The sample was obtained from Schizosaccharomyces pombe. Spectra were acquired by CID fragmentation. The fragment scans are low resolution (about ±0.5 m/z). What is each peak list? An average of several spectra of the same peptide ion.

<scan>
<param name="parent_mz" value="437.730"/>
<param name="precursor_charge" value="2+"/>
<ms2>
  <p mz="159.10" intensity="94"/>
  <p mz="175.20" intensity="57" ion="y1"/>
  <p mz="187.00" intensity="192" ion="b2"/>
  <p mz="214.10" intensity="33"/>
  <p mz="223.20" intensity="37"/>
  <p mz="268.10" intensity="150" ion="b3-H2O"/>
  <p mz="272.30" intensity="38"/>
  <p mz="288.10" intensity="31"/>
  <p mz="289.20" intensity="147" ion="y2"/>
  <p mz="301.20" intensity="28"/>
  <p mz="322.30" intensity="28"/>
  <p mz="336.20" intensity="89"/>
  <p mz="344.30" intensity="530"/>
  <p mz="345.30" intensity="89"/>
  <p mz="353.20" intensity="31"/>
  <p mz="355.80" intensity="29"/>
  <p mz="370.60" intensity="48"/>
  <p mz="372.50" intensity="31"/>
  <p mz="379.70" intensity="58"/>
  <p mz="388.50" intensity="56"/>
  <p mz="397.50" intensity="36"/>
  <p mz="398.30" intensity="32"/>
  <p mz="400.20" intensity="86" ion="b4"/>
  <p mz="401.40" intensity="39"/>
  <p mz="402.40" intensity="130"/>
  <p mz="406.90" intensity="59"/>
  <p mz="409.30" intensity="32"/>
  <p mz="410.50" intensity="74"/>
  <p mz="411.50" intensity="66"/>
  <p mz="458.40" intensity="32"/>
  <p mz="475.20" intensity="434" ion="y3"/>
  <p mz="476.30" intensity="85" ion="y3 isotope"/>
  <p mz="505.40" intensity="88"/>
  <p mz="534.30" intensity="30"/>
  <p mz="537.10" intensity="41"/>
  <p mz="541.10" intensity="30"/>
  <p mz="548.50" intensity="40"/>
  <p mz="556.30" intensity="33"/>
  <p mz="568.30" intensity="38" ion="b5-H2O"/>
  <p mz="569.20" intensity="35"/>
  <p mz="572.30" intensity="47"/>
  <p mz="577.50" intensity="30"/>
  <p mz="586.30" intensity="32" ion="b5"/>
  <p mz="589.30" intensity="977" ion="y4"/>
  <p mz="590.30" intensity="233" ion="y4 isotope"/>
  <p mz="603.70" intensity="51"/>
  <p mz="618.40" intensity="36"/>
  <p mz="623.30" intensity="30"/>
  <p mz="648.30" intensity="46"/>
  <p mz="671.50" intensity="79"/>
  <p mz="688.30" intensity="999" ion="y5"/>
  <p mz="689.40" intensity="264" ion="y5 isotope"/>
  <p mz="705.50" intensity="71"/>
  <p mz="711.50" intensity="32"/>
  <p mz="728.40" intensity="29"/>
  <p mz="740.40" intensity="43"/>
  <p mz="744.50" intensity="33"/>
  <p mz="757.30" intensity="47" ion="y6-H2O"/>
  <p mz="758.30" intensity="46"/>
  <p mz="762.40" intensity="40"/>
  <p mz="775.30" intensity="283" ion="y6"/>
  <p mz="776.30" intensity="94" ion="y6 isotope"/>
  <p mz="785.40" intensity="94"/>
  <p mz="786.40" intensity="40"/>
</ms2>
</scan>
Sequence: VSVNWNR
Posterior probability: 0.99
Monoisotopic mass: 873.4457 Da
Backbone bonds with an ion: 6 of 6
Source protein: Eukaryotic translation initiation factor 3 subunit B (SPAC25G10.08, Q10425)
Position in protein: 174-180
Protein's organism: Schizosaccharomyces pombe
Residues the ladder does not order: none